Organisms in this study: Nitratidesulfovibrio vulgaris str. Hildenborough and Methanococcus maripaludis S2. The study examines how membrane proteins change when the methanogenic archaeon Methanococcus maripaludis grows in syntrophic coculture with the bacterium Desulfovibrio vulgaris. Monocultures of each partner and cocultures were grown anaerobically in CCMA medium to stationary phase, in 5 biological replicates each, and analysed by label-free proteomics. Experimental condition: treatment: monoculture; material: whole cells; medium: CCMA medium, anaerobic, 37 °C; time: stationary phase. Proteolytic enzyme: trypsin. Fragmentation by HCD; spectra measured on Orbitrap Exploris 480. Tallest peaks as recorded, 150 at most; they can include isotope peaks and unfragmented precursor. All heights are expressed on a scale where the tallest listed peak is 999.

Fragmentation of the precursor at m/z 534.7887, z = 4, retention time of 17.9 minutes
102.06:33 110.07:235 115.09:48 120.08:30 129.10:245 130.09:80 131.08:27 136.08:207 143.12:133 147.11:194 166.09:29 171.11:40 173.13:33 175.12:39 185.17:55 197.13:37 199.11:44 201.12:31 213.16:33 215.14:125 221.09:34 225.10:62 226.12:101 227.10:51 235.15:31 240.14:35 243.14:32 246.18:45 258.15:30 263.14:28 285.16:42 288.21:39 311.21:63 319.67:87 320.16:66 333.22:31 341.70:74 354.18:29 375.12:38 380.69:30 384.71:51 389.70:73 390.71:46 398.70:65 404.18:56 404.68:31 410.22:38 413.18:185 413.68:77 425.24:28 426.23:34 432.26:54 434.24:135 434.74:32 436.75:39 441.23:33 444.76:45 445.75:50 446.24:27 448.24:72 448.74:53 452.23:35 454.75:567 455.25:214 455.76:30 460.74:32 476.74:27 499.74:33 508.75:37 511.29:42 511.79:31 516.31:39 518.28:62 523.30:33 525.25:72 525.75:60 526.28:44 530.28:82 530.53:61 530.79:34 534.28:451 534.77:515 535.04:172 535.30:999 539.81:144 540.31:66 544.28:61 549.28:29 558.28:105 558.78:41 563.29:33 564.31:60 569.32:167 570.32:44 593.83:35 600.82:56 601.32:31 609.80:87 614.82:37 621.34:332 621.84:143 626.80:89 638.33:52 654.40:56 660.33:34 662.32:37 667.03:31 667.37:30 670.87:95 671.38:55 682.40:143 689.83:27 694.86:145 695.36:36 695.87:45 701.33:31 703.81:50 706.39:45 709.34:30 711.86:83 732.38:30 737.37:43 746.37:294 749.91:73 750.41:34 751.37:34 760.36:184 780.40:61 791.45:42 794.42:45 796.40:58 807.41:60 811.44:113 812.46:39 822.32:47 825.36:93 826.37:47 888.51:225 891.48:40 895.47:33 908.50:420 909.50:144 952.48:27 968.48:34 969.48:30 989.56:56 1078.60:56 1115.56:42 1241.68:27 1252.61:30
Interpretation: HSGKIDSAVYGLPELHREK
ID confidence: confident
Modified residues: none; Molecular formula: C94H150N28O29; Calculated monoisotopic mass: 2135.1124 Da; Share of listed intensity explained: 46%; Bonds covered: 16 of 18; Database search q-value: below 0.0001; Organism: Methanococcus maripaludis; Precursor neutral mass: 2135.126 Da
What each peak is: 147.11: y1, 432.26: y3, 569.32: y4, 285.16: y4^2+, 682.40: y5, 341.70: y5^2+, 811.44: y6, 908.50: y7, 454.75: y7^2+, 511.29: y8^2+, 1078.60: y9, 539.81: y9^2+, 1241.68: y10, 621.34: y10^2+, 670.87: y11^2+, 706.39: y12^2+, 749.91: y13^2+, 667.03: y18^3+, 225.10: b2, 410.22: b4, 523.30: b5, 638.33: b6, 319.67: b6^2+, 796.40: b8, 398.70: b8^2+, 895.47: b9, 448.24: b9^2+, 1115.56: b11, 558.28: b11^2+, 614.82: b12^2+, 129.10: y1-18, 130.09: y1-17, 258.15: y2-18, 794.42: y6-17, 445.75: y7-18^2+, 446.24: y7-17^2+, 354.18: b7-18^2+, 389.70: b8-18^2+, 549.28: b11-18^2+, 530.28: precursor-18^4+, 530.53: precursor-17^4+, 143.12: internal AV-28, 171.11: internal AV, 199.11: internal PE-28, 221.09: internal YG, 227.10: internal PE, 235.15: internal VY-28, 263.14: internal VY, 320.16: internal VYG, 102.06: immonium E, 110.07: immonium H, 136.08: immonium Y, 448.74: b9^2+ isotope, 455.25: y7^2+ isotope, 455.76: y7^2+ 2nd isotope, 511.79: y8^2+ isotope, 540.31: y9^2+ isotope, 558.78: b11^2+ isotope, 570.32: y4 isotope, 621.84: y10^2+ isotope, 667.37: y18^3+ isotope, 671.38: y11^2+ isotope, 750.41: y13^2+ isotope, 909.50: y7 isotope